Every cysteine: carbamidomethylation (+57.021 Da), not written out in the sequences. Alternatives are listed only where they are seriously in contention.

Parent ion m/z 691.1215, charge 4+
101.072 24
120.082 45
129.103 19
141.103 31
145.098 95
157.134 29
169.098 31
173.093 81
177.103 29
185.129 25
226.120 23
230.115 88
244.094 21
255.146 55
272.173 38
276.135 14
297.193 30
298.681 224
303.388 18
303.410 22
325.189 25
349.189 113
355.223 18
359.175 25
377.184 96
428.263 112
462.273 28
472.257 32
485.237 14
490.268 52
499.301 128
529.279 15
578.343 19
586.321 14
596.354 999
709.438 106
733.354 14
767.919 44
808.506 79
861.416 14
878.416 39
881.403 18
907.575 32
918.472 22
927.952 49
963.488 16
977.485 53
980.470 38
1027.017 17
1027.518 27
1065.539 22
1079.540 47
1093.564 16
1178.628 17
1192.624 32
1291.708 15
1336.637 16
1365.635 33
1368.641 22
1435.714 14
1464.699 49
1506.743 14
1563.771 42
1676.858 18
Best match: TAGFIGADQLGDSLKGSDVVVIPAGVPR, carrying a sodium ion in place of a proton (+21.982 Da) at an undetermined site
Chance of being right: 0.90
Identified fragments:
  272.173 y2
  428.263 y4
  499.301 y5
  596.354 y6
  298.681 y6²⁺
  709.438 y7
  355.223 y7²⁺
  808.506 y8
  907.575 y9
  173.093 b2
  230.115 b3
  377.184 b4
  490.268 b5
  733.354 b8
  861.416 b9
  1368.641 b14
  878.416 b18²⁺
  927.952 b19²⁺
  977.485 b20²⁺
  1027.017 b21²⁺
  255.146 y2-NH3
  359.175 b4-H2O
  472.257 b5-H2O
  529.279 b6-H2O
  145.098 a2
  349.189 a4
  462.273 a5
  141.103 internal PA-CO
  169.098 internal PA
  226.120 internal PAG
  244.094 internal DQ
  276.135 internal AGF
  325.189 internal PAGV
  101.072 imm Q
  120.082 imm F
  1027.518 b21²⁺+i

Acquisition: The biological material was derived from Drosophila melanogaster. Proteins were digested with trypsin. Fragmentation = HCD.